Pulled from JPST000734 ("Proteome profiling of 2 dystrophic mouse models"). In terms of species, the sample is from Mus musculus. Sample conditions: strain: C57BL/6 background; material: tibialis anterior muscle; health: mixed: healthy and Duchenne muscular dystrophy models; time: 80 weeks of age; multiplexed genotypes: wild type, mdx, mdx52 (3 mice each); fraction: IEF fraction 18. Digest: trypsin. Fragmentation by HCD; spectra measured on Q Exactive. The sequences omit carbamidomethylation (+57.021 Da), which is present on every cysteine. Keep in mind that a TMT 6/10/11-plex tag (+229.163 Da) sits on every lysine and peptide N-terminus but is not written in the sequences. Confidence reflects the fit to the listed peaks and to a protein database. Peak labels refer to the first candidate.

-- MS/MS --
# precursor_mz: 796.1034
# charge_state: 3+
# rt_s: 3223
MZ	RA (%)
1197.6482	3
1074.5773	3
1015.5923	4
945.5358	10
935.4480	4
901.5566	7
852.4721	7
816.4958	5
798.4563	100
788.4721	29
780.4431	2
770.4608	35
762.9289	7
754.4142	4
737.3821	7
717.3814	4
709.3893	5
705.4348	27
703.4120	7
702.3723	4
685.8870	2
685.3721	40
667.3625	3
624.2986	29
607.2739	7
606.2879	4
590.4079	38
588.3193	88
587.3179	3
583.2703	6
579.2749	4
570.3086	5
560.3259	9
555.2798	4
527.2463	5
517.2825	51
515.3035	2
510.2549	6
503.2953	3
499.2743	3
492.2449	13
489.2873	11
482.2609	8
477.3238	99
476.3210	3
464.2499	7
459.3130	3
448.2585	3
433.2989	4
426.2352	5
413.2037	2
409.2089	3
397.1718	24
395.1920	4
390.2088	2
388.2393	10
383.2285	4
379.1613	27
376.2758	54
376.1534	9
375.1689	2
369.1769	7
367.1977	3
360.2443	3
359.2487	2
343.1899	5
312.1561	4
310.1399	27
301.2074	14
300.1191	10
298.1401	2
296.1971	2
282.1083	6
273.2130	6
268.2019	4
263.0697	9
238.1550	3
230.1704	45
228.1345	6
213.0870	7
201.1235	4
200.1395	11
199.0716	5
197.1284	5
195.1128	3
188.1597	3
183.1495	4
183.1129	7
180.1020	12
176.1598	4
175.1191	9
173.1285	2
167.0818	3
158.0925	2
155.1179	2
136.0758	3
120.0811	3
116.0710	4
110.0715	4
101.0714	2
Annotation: internal SL-CO (173.1285) | internal SL-H2O (183.1129) | internal PP (195.1128) | internal LN-CO (200.1395) | internal SL (201.1235) | internal PD (213.0870) | internal LN (228.1345) | cleaved tag (230.1704) | internal M[Oxidation]D (263.0697) | a1 (273.2130) | internal PDS-H2O (282.1083) | internal EAP (298.1401) | internal PDS (300.1191) | b1 (301.2074) | internal PPD (310.1399) | y1-NH3 (359.2487) | a2 (360.2443) | internal NIM[Oxidation] (375.1689) | internal IM[Oxidation]D (376.1534) | y1 (376.2758) | b2 (388.2393) | internal PPDS (397.1718) | internal PDSL (413.2037) | y2-H2O (459.3130) | y2 (477.3238) | a3 (489.2873) | b3-H2O (499.2743) | internal PPDSL (510.2549) | b3 (517.2825) | internal PDSLN (527.2463) | a4 (560.3259) | b4-H2O (570.3086) | b4 (588.3193) | y3 (590.4079) | internal PPDSLN (624.2986) | b5-H2O (667.3625) | b5 (685.3721) | y4 (705.4348) | a6 (770.4608) | b6-H2O (780.4431) | y5-CH4SO (788.4721) | b6 (798.4563) | y5 (852.4721) | y6-CH4SO (901.5566) | y7-CH4SO (1015.5923)
Interpretation: ASEAPLPPDSLNIM[Oxidation]DITK
Conf.: 0.99
PTMs: oxidation on M14
Cleavages seen: 11 of 17
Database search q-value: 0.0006